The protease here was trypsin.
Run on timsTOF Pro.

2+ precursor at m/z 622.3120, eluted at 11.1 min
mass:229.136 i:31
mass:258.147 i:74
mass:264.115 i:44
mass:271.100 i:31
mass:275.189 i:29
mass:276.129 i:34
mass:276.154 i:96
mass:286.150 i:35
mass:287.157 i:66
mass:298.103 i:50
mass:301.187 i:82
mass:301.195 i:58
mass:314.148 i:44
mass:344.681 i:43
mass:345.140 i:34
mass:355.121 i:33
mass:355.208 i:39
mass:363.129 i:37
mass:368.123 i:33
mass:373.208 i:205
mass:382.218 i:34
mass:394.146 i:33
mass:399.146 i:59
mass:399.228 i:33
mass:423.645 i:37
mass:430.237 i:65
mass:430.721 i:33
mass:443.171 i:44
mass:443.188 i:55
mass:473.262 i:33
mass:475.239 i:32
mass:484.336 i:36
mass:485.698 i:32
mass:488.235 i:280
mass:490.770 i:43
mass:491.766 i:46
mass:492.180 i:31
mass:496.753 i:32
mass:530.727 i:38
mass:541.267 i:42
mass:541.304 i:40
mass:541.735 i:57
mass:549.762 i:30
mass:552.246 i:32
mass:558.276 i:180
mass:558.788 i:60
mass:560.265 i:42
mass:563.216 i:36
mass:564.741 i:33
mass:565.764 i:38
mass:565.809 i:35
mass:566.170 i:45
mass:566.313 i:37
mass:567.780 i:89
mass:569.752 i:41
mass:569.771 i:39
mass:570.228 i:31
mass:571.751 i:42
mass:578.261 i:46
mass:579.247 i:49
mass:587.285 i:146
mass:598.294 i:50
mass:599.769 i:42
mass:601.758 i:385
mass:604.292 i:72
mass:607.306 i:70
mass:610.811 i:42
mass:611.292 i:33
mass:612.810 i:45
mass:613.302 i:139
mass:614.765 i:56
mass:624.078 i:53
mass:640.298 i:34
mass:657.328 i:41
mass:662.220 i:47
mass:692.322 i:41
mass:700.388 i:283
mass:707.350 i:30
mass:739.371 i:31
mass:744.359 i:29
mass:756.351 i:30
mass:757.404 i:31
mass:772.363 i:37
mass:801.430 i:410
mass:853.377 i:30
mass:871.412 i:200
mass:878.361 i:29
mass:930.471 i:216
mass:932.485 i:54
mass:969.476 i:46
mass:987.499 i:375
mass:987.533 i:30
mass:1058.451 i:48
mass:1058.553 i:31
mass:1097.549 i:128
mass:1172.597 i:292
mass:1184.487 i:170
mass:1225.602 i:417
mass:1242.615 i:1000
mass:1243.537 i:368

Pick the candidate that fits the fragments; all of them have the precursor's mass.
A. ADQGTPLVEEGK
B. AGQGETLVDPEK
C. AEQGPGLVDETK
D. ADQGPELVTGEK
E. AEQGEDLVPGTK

B, peptide AGQGETLVDPEK. A count of matched b and y ions gives 1 for A, 13 for B, 1 for C, 2 for D and 1 for E.

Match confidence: 0.99
Explained peaks:
m/z 258.147: y2-H2O
m/z 276.154: y2
m/z 286.150: a4
m/z 314.148: b4
m/z 373.208: y3
m/z 443.188: b5
m/z 488.235: y4
m/z 549.762: y10-NH3++
m/z 558.276: y10++
m/z 613.302: precursor-H2O++
m/z 640.298: b7-NH3
m/z 657.328: b7
m/z 700.388: y6
m/z 739.371: b8-NH3
m/z 801.430: y7
m/z 871.412: b9
m/z 930.471: y8
m/z 969.476: y9-H2O
m/z 987.499: y9
m/z 1097.549: y10-H2O
m/z 1172.597: y11